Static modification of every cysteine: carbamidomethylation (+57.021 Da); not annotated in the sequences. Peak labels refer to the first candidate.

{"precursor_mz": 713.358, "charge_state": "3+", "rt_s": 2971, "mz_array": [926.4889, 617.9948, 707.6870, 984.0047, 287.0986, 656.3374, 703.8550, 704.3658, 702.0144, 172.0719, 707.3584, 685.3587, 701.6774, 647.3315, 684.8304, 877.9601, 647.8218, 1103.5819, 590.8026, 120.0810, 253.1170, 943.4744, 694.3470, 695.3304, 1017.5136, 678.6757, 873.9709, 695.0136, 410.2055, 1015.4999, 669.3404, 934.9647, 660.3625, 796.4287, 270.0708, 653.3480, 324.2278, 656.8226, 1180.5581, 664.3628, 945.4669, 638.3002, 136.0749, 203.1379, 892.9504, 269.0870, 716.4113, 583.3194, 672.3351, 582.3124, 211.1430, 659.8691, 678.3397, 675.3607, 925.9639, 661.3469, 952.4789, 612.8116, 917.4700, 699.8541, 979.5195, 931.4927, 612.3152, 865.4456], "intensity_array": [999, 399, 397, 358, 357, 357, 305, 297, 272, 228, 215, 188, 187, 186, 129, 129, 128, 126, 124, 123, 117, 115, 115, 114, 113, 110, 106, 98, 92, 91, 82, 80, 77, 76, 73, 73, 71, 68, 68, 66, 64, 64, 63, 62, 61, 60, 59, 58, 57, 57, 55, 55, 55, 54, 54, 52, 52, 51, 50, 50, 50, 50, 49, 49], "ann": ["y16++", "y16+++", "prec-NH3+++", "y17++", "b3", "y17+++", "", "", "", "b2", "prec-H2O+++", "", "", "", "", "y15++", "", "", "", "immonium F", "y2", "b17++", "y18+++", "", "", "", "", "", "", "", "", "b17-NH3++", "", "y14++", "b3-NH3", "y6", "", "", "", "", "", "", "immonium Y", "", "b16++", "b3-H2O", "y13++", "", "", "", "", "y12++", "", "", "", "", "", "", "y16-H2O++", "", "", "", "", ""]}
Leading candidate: GNDPYCLTISHVKSVLTFS
Probability: 99%
Formula: C95H148N24O30S | Calculated mass: 2137.0514 Da | Cleavages seen: 10 of 18 | Precursor neutral mass: 2137.052 Da | Residues whose order the peaks leave open: T8-K13, S14-L16, F18-S19

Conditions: Experimental condition: run type: standard. Acquired with HCD fragmentation. These are synthetic peptides, not a digest.